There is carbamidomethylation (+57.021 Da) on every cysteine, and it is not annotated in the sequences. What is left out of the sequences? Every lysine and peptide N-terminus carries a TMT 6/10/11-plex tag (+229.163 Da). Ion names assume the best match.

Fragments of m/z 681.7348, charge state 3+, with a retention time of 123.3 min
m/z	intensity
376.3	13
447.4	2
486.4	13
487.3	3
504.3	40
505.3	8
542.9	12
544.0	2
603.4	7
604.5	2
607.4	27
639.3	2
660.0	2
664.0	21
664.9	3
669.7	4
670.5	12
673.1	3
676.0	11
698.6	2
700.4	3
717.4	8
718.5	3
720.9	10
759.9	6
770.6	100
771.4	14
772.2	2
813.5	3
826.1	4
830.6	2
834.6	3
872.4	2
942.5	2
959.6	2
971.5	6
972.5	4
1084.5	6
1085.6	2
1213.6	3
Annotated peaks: y1 at 376.3, y2 at 504.3, y3 at 603.4, y4 at 717.4, y5 at 830.6, y6 at 959.6, b6 at 872.4, b7 at 971.5, b8 at 1084.5, b8++ at 542.9, b9 at 1213.6, b9++ at 607.4, b10++ at 664.0, b11++ at 720.9, b12++ at 770.6, y5-NH3 at 813.5, y6-NH3 at 942.5, b7++ or y2-H2O at 486.4, p-H2O+++ at 676.0, y2 isotope at 505.3, y3 isotope at 604.5, y4 isotope at 718.5, b7 isotope at 972.5, b8 isotope at 1085.6
Likeliest peptide: QADTLNVIELNVQK (99%)
Chemical formula: C84[13C]8H157N21[15N]2O28; Theoretical neutral mass: 2042.1777 Da; Cleavages seen: 8 of 13; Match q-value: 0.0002; From protein: Syntaxin-11 (STX11, O75558); Protein's organism: Homo sapiens; Precursor neutral mass: 2042.183 Da; Order not shown by the fragments: Q1-N6

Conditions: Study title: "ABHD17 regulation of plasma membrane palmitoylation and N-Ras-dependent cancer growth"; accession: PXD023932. Sample source (organism): Homo sapiens. Conditions of this sample: strain: OCI-AML3; material: cells. Protein cleavage by trypsin. MS/MS fragmentation: CID. The fragment scans are low resolution (about ±0.5 m/z).